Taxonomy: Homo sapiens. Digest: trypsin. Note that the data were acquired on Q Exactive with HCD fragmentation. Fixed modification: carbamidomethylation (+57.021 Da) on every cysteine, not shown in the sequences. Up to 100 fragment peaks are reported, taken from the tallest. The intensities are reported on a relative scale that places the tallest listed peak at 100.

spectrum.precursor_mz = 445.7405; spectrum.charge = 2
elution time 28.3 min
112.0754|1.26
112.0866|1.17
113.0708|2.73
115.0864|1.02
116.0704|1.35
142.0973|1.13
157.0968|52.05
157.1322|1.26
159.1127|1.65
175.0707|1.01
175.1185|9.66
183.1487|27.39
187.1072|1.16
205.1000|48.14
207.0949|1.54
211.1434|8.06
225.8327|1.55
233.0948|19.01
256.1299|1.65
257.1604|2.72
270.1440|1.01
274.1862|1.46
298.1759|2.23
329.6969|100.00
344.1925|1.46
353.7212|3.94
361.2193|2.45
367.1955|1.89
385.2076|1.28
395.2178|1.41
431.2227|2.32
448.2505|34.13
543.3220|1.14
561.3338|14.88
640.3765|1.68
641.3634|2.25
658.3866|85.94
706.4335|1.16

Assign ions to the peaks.
ion	m/z
immonium R-NH3	112.09
internal SV-CO	159.11
internal SS	175.07
y1	175.12
internal PI-CO	183.15
internal SV	187.11
a2	205.10
internal PI	211.14
b2	233.09
y2-NH3	257.16
y2	274.19
internal PIS	298.18
y6^2	329.70
y3-NH3	344.19
y3	361.22
internal PISS	385.21
y7^2	395.22
y4-NH3	431.22
y4	448.25
y5-H2O	543.32
y5	561.33
y6-H2O	640.38
y6-NH3	641.36
y6	658.39

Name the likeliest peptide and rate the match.
TMPISSVR - high

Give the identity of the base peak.
The ion y6^2 accounts for m/z 329.6969: the last 6 residues (PISSVR), charge 2+.